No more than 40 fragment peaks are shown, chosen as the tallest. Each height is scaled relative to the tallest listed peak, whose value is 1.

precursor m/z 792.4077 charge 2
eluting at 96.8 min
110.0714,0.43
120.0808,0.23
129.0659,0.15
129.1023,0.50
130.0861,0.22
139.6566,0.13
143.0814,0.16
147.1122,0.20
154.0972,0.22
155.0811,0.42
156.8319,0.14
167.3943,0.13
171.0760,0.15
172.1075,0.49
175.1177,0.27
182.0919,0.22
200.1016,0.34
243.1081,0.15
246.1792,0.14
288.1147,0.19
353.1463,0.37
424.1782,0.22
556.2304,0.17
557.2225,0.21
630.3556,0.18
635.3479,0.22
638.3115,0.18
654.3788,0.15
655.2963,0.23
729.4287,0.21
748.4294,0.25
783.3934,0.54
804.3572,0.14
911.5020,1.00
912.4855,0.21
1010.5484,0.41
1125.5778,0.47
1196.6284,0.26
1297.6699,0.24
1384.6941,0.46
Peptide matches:
1) QASTADVYLNQFVK	confident
Chemical formula: C71H110N18O23
Mass error: +1.1 ppm
Backbone bonds with an ion: 10 of 13
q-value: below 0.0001
Species: Bacillus atrophaeus
Residues whose order the peaks leave open: Q1-A2, N10-F12
Fragment ions:
110.0714,0.43 [none]
120.0808,0.23 [F immonium]
129.0659,0.15 [none]
129.1023,0.50 [y1-H2O]
130.0861,0.22 [y1-NH3]
139.6566,0.13 [none]
143.0814,0.16 [none]
147.1122,0.20 [y1]
154.0972,0.22 [none]
155.0811,0.42 [none]
156.8319,0.14 [none]
167.3943,0.13 [none]
171.0760,0.15 [none]
172.1075,0.49 [a2]
175.1177,0.27 [none]
182.0919,0.22 [b2-H2O]
200.1016,0.34 [b2]
243.1081,0.15 [internal NQ]
246.1792,0.14 [y2]
288.1147,0.19 [internal TAD]
353.1463,0.37 [none]
424.1782,0.22 [none]
556.2304,0.17 [b6-H2O]
557.2225,0.21 [b6-NH3]
630.3556,0.18 [none]
635.3479,0.22 [y5]
638.3115,0.18 [none]
654.3788,0.15 [none]
655.2963,0.23 [b7-H2O]
729.4287,0.21 [none]
748.4294,0.25 [y6]
783.3934,0.54 [parent-H2O^2]
804.3572,0.14 [none]
911.5020,1.00 [y7]
912.4855,0.21 [none]
1010.5484,0.41 [y8]
1125.5778,0.47 [y9]
1196.6284,0.26 [y10]
1297.6699,0.24 [y11]
1384.6941,0.46 [y12]

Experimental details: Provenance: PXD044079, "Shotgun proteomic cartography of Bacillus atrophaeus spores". Sample organism: Bacillus atrophaeus ATCC 9372. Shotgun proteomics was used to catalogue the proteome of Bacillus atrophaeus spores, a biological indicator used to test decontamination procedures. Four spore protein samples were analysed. The digestion used trypsin. The measurements were made on Q Exactive HF.